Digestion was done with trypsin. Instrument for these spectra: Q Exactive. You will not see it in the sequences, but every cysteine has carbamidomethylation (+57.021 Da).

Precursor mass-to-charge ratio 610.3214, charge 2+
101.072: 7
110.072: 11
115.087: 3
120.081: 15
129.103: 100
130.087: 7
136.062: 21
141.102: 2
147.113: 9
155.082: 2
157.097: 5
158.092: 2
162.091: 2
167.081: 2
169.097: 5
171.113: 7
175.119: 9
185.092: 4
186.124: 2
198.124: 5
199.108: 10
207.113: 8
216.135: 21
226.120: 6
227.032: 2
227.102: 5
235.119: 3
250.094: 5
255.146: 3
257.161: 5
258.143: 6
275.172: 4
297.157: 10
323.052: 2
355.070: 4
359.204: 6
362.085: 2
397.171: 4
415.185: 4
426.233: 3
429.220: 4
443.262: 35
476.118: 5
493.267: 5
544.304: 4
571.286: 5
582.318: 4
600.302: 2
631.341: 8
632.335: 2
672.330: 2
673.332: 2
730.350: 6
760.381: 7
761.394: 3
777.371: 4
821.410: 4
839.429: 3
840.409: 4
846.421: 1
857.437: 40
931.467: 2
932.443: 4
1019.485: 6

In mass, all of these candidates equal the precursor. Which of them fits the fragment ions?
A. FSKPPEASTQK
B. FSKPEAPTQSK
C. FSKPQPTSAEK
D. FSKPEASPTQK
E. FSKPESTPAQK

E, which is FSKPESTPAQK. Ion matches (b and y): 6 for A, 6 for B, 6 for C, 7 for D and 10 for E.

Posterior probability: 0.99
Peak annotations:
* 147.113 = y1
* 275.172 = y2
* 443.262 = y4
* 544.304 = y5
* 631.341 = y6
* 760.381 = y7
* 857.437 = y8
* 429.220 = y8(2+)
* 493.267 = y9(2+)
* 777.371 = b7
* 129.103 = y1-H2O
* 130.087 = y1-NH3
* 257.161 = y2-H2O
* 258.143 = y2-NH3
* 426.233 = y4-NH3
* 839.429 = y8-H2O
* 840.409 = y8-NH3
* 571.286 = b5-H2O
* 207.113 = a2
* 297.157 = PAQ internal
* 415.185 = PEST internal
* 101.072 = imm Q
* 120.081 = imm F